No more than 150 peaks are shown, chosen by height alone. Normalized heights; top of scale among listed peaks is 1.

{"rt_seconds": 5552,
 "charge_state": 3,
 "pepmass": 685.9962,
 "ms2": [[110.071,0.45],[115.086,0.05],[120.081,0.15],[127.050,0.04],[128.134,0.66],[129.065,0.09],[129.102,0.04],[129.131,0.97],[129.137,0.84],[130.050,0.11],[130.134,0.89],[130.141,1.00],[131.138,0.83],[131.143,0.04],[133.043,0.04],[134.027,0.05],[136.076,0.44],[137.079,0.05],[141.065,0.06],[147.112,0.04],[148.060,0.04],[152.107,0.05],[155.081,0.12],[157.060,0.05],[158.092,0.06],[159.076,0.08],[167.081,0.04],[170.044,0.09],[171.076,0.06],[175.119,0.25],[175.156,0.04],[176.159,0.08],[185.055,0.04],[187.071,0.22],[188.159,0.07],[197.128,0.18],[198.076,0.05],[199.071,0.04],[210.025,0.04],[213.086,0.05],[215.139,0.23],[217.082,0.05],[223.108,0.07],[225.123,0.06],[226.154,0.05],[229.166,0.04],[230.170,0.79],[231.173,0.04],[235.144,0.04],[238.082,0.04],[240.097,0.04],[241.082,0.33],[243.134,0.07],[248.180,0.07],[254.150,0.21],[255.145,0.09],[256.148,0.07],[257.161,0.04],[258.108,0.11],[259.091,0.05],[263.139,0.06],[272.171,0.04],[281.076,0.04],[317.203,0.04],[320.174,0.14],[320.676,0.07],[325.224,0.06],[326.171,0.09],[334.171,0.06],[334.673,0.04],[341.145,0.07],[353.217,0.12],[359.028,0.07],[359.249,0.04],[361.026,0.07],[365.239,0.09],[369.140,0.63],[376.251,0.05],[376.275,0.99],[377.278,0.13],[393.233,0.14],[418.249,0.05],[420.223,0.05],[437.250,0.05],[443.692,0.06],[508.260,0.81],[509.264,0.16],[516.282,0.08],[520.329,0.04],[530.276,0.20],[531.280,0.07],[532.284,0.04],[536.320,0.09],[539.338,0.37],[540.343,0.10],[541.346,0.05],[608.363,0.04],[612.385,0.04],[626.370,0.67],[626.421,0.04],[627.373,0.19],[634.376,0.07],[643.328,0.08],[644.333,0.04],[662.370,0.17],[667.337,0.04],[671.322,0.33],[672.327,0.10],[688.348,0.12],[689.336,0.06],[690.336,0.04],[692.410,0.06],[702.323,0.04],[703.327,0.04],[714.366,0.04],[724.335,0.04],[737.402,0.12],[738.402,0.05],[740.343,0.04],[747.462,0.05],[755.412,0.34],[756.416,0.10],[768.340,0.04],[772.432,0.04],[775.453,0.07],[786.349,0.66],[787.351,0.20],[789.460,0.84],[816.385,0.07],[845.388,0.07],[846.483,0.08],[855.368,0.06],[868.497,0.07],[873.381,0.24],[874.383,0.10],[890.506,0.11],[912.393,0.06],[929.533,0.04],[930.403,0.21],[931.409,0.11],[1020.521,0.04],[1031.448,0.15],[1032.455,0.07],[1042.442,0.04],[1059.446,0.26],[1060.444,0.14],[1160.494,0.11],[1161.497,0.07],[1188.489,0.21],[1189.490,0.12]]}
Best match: (tmt)-YDYN(deam)SGEELESYK(tmt), confident, 99%
Elemental formula: C86[13C]8H136N16[15N]2O33
Precursor error: -2.8 ppm
Share of listed intensity explained: 66%
Cleavages seen: 12 of 12
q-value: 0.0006
Protein's organism: Homo sapiens
Precursor neutral mass: 2054.967 Da
Residues whose order the peaks leave open: none
Peak labels:
tag reporter 128.134
tag reporter 129.131
tag reporter 129.137
tag reporter 130.134
tag reporter 130.141
tag reporter 131.138
tag reporter 131.143
Imm-Y 136.076
Imm-Y M+1 137.079
internal GE-CO 159.076
internal GE 187.071
internal ES-H2O 199.071
internal EL-CO 215.139
internal ES 217.082
internal EL-H2O 225.123
cleaved tag 230.170
cleaved tag M+1 231.173
internal EE-H2O 241.082
internal EL 243.134
internal EE 259.091
y1-NH3 359.249
a1 365.239
y1 376.275
y1 M+1 377.278
b1 393.233
b2 508.260
b2 M+1 509.264
y2 539.338
y2 M+1 540.343
y2 M+2 541.346
y3-H2O 608.363
y3 626.370
y3 M+1 627.373
a3 643.328
a3 M+1 644.333
b3 671.322
b3 M+1 672.327
y4-H2O 737.402
y4-H2O M+1 738.402
y4 755.412
y4 M+1 756.416
b4-H2O 768.340
b4 786.349
b4 M+1 787.351
a5 845.388
b5-H2O 855.368
y5 868.497
b5 873.381
b5 M+1 874.383
b6-H2O 912.393
b6 930.403
b6 M+1 931.409
a7 1031.448
a7 M+1 1032.455
b7 1059.446
b7 M+1 1060.444
a8 1160.494
a8 M+1 1161.497
b8 1188.489
b8 M+1 1189.490

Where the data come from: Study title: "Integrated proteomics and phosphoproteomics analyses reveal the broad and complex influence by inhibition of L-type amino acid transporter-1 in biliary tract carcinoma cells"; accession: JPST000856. Biological source: Homo sapiens. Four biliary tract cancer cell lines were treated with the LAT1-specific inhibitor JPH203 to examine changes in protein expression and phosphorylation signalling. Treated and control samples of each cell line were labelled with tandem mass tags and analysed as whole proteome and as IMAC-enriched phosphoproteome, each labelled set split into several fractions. Sample details: strain: KKU-100; material: biliary tract cancer cells; extract: whole proteome. Peptides were generated by digestion with trypsin. For these measurements the instrument was Q Exactive.